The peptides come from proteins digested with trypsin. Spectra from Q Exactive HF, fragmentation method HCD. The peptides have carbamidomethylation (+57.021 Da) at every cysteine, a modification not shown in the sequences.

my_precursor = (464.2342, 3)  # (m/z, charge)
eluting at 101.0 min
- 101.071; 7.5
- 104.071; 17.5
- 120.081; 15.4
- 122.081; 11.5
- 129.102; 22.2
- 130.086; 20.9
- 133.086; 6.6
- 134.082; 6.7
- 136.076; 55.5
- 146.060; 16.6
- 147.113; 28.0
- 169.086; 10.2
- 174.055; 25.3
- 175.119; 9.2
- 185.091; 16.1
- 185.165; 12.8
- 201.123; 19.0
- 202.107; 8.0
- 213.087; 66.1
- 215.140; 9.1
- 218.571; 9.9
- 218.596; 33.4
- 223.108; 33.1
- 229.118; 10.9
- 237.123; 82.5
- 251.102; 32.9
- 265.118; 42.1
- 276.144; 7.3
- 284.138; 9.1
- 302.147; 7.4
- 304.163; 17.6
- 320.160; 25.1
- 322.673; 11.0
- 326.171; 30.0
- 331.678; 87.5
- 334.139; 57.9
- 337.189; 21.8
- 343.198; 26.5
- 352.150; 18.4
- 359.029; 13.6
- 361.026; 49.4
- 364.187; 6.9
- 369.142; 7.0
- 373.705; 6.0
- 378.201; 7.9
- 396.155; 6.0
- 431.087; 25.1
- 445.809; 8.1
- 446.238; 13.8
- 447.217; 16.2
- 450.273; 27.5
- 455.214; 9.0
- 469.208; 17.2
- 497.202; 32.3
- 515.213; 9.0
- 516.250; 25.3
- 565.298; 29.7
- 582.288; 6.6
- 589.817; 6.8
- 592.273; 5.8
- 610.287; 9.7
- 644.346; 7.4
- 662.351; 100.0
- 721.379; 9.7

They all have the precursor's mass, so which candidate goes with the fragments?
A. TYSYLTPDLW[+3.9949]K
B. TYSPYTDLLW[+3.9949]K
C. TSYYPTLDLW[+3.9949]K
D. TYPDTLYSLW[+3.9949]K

(A)
Matches (b and y ions) = 9 for A, 5 for B, 6 for C and 4 for D.

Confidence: strong, 90%
Peak labels: 662.351: y5, 331.678: y5++, 237.123: a2, 213.087: internal PD, 334.139: b3-H2O, 136.076: immonium Y, 265.118: b2, 223.108: internal YS-CO, 251.102: internal YS, 497.202: b4-H2O, 326.171: internal PDL, 565.298: y4, 147.113: y1, 450.273: y3, 320.160: y2-NH3, 129.102: y1-H2O, 337.189: y2, 130.086: y1-NH3, 201.123: internal DL-CO, 352.150: b3, 304.163: internal LW[+3.9949], 185.091: internal PD-CO, 322.673: y5-H2O++, 229.118: internal DL, 610.287: b5-H2O, 215.140: internal LT, 515.213: b4, 378.201: internal YLT, 644.346: y5-H2O, 364.187: internal SYL